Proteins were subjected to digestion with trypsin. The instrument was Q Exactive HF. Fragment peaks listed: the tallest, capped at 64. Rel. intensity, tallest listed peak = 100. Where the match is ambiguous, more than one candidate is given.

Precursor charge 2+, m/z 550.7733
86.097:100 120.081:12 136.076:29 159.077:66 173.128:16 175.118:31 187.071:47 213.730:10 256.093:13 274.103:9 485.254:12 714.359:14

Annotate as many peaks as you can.
L/I immonium	86.097
F immonium	120.081
Y immonium	136.076
a2	159.077
y1	175.118
b2	187.071
b3-H2O	256.093
b3	274.103
y3	485.254
y5	714.359

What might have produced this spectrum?
* DASLTQFYR	99%

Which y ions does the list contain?
y1, y3 and y5.

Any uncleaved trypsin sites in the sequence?
None.

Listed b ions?
b2 and b3.

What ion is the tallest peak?
mz=86.097; ion=L/I immonium; description=the immonium ion of leucine or isoleucine